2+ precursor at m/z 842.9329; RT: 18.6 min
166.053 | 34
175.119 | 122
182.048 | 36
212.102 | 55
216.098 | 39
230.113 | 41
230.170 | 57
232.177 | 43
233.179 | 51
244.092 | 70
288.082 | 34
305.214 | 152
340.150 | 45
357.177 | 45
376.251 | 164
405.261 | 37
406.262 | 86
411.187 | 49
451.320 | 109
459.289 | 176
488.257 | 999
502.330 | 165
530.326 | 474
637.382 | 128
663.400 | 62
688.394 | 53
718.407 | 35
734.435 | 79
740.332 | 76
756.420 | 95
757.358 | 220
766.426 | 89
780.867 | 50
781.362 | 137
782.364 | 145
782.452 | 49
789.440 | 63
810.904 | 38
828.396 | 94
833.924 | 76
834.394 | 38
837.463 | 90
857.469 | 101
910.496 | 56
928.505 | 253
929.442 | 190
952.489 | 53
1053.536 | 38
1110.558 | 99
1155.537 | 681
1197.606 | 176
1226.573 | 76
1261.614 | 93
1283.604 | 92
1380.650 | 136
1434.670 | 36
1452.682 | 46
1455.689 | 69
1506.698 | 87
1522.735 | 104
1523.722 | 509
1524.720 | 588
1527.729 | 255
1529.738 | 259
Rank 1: [+304.2071]-PGAPETAPGDGAGAGR
Estimated confidence: 99%
Mods: a TMTpro tag on the N-terminus; Matched intensity: 50%; Bonds covered: 8 of 15; Observed mass: 1683.851 Da; Termini: one end was not made by the enzyme; Stretches of unproven order: P4-E5, P8-D10, G11-G15
Marked peaks: 488.257 = y6, 1155.537 = y13, 530.326 = b3, 928.505 = b7, 757.358 = y9, 929.442 = y11, 1197.606 = b10, 459.289 = b2, 502.330 = a3, 305.214 = intact tag, 175.119 = y1, 857.469 = b6, 756.420 = b5, 828.396 = y10, 1283.604 = y15, 1226.573 = y14, 740.332 = y9-17, 833.924 = prec-18^2, 244.092 = int(DGA), 910.496 = b7-18

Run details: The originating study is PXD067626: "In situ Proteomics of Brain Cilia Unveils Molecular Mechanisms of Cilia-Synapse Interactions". Sample: Mus musculus. Recorded for this sample: extract: streptavidin-enriched biotinylated proteins; fraction: fraction 1. Proteins were proteolysed with trypsin. How were the ions fragmented? By HCD.